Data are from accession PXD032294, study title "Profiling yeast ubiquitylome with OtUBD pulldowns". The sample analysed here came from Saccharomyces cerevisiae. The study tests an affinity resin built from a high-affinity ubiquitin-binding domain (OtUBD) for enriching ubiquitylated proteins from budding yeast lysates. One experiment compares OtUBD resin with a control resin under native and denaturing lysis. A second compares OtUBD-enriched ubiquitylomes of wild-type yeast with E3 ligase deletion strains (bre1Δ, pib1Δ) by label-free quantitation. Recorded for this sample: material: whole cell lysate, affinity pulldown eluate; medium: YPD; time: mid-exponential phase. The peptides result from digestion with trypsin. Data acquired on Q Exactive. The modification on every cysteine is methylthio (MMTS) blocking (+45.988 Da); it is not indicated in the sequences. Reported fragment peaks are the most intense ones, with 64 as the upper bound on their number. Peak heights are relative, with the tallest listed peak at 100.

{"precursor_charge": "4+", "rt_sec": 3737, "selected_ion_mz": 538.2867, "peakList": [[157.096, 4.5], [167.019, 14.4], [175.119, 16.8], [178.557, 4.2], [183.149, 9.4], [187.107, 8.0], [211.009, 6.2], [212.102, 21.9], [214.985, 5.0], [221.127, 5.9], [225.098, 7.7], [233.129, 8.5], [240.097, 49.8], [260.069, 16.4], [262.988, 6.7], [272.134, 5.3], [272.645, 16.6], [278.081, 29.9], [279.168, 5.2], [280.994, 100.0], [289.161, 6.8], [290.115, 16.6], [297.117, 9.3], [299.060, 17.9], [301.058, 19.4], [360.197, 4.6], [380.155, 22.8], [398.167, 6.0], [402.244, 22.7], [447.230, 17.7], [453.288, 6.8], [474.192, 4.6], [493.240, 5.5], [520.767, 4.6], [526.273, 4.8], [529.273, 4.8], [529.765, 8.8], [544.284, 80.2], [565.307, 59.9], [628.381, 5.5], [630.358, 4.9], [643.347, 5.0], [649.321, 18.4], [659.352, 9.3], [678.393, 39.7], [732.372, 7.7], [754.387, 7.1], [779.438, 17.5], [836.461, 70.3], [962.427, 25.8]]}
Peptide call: REDDKPKEEVAPLVPSANR - probable
Monoisotopic mass: 2149.1127 Da
Precursor mass error: +2.3 ppm
Explained intensity: 29%
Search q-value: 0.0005
From protein: Eukaryotic initiation factor 4F subunit p150 (TIF4631, P39935)
Position in protein: 560-578
Organism: Saccharomyces cerevisiae
Precursor neutral mass: 2149.118 Da
Stretches of unproven order: R1-A11, P12-L13
Marked peaks: 544.28 = y5 | 836.46 = y8-NH3 | 649.32 = b11++ | 447.23 = y4 | 175.12 = y1 | 272.65 = y5++ | 754.39 = b13++ | 289.16 = y2 | 272.13 = y2-NH3 | 643.35 = y6 | 526.27 = y5-H2O | 360.20 = y3